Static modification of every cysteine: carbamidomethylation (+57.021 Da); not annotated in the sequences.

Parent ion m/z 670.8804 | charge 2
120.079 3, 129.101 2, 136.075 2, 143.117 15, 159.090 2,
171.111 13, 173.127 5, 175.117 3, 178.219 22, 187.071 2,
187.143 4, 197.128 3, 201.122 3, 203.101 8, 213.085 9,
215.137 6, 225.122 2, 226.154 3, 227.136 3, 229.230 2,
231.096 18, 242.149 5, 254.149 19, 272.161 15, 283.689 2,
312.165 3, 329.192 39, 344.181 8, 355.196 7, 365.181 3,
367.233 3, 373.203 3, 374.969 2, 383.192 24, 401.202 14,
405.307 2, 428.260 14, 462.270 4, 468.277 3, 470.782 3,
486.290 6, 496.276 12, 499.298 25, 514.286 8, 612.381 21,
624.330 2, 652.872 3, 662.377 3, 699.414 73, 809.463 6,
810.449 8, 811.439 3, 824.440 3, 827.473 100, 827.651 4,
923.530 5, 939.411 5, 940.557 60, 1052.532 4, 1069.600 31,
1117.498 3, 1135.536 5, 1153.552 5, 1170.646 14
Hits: {"GLTELQSLAVGPR": 0.99}
Modifications: none; Formula: C58H101N17O19; Monoisotopic mass: 1339.7460 Da; Explained intensity: 81%; Backbone bonds with an ion: 10 of 12; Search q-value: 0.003; Protein match: Chitobiosyldiphosphodolichol beta-mannosyltransferase (ALG1, Q9BT22); Specificity: one end was not made by the enzyme
Annotation: 827.473: y8+ | 699.414: y7+ | 940.557: y9+ | 329.192: y3+ | 499.298: y5+ | 383.192: b4-H2O+ | 612.381: y6+ | 254.149: b3-H2O+ | 231.096: internal TE | 143.117: a2+ | 272.161: b3+ | 401.202: b4+ | 428.260: y4+ | 1170.646: y11+ | 171.111: b2+ | 496.276: b5-H2O+ | 213.085: internal TE-H2O | 344.181: internal LTE | 203.101: internal TE-CO | 514.286: b5+ | 810.449: y8-NH3+ | 809.463: y8-H2O+ | 215.137: internal LT | 486.290: a5+ | 173.127: internal SL-CO | 242.149: internal LQ | 923.530: y9-NH3+ | 187.143: internal LT-CO | 462.270: y9-NH3++ | 175.117: y1+ | 201.122: internal SL | 197.128: internal LT-H2O | 312.165: y3-NH3+ | 470.782: y9++ | 624.330: b6-H2O+

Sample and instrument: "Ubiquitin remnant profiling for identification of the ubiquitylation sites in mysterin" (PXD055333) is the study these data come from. organism=Homo sapiens. Digested with trypsin. Spectra were recorded on Orbitrap Fusion Lumos using HCD fragmentation.